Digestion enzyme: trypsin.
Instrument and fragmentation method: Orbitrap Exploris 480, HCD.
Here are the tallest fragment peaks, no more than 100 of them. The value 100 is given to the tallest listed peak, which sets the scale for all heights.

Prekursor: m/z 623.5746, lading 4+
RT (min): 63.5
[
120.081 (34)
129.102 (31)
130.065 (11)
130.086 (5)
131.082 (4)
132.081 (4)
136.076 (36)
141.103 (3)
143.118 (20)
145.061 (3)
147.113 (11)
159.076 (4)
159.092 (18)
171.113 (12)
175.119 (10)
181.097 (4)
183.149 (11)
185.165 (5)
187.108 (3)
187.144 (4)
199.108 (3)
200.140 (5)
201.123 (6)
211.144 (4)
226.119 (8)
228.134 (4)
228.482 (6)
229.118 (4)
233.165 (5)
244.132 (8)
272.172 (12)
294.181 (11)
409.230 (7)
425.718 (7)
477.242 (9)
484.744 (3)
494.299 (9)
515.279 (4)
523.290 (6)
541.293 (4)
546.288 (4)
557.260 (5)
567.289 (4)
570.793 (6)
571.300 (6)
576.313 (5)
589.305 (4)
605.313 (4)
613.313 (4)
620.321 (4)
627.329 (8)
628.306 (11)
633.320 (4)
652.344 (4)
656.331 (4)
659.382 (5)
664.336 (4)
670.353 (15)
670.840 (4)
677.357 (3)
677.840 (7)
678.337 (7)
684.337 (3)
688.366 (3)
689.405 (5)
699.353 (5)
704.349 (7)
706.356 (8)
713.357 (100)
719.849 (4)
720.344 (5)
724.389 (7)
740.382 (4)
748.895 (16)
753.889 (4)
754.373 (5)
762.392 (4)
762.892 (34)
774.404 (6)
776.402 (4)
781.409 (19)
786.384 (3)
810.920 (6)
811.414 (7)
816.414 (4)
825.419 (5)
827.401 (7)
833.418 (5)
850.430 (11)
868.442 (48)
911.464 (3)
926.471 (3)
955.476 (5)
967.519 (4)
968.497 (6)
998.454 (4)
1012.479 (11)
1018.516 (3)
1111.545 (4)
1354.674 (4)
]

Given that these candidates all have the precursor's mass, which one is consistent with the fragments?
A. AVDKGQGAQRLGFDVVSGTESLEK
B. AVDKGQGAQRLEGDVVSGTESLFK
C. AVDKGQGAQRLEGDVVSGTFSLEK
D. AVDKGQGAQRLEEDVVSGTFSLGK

Option B. Matched ions (b and y): 10 for A, 15 for B, 13 for C and 7 for D.

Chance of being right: 99%
Marked peaks: 120.081 F immonium | 129.102 y1-H2O | 130.086 y1-NH3 | 131.082 int(GT-CO) | 143.118 a2 | 145.061 int(SG) | 147.113 y1 | 159.076 int(GT) | 171.113 b2 | 187.108 int(VS) | 199.108 b4-NH3^2+ | 201.123 int(SL) | 294.181 y2 | 425.718 y8-H2O^2+ | 494.299 y4 | 546.288 y15^3+ | 627.329 b12^2+ | 656.331 b7 | 684.337 y13^2+ | 704.349 b14-H2O^2+ | 713.357 b14^2+ | 724.389 y6 | 753.889 b15-H2O^2+ | 754.373 b15-NH3^2+ | 762.892 b15^2+ | 774.404 y22^3+ | 781.409 y7 | 850.430 y8-H2O | 868.442 y8 | 926.471 b19-NH3^2+ | 967.519 y9